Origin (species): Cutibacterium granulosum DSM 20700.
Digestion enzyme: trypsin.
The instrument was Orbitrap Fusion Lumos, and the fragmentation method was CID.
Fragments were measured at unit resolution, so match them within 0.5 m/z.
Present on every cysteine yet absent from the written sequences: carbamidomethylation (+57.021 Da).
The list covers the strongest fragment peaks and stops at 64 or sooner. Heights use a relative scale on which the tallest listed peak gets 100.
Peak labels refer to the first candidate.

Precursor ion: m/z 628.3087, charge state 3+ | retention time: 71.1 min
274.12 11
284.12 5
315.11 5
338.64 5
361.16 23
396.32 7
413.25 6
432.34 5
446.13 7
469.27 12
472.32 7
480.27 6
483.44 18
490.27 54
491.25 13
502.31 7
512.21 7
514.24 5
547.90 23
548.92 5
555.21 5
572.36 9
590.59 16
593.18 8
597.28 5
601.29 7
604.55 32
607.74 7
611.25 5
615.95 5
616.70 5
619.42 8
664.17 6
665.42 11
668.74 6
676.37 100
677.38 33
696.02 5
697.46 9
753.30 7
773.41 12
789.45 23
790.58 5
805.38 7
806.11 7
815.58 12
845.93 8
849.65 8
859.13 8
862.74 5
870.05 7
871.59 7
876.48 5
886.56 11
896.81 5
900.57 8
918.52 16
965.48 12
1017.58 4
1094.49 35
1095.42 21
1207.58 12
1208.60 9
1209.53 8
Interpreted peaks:
y2 +VR: 274.12
y3 +S: 361.16
y4 +E: 490.27
y5 +W: 676.37
y5++: 338.64
y6 +I: 789.45
y7 +E: 918.52
y8 +V: 1017.58
b3 +AGW: 315.11
b9: 965.48
b9++: 483.44
b10 +E: 1094.49
b10++: 547.90
b11 +I: 1207.58
b11++: 604.55
b12++ +W: 697.46
b14++ +ES: 805.38
y4-H2O: 472.32
b15-H2O++: 845.93
y4 M+1: 491.25
y5 M+1: 677.38
y6 M+1: 790.58
b10 M+1: 1095.42
b11 M+1: 1208.60
Best hit: AGWVEHDAVEIWESVR
Confidence: confident, 99%
Modifications: none
Theoretical neutral mass: 1881.9010 Da
Matched intensity: 63%
Cleavages seen: 8 of 15
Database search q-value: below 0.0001
Neutral mass: 1881.904 Da